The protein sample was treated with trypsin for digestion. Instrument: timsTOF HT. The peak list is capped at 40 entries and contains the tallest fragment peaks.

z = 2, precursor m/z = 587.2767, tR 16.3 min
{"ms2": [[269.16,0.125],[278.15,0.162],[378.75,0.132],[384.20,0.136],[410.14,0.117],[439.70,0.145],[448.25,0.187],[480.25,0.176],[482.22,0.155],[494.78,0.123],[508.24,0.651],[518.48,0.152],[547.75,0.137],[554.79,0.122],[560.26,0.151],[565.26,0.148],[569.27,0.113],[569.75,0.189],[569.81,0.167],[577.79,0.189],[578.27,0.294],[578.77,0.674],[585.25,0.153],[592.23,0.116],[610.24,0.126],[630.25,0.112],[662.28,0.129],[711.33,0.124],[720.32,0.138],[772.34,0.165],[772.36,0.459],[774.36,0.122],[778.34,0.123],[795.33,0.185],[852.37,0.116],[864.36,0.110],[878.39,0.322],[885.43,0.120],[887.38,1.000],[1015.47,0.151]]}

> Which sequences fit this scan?
GTKDEYTTMK, 0.99

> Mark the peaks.
887.38 y7, 578.77 prec-17^2+, 508.24 y8^2+, 772.36 y6, 878.39 b8-18, 578.27 prec-18^2+, 480.25 y4, 278.15 y2, 1015.47 y8, 439.70 b8-18^2+, 269.16 b3-18, 778.34 b7-17

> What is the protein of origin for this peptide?
Uncharacterized protein (NEF87_001880, A0ABY6HQ04), residues 121 to 130.

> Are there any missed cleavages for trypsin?
Yes, 1; the enzyme did not cut after K3.

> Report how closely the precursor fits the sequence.
With a calculated m/z of 587.2764, the error comes to +0.4 ppm.

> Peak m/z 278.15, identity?
The identity of the m/z 278.15 peak is y2: the last 2 residues (MK), charge 1+.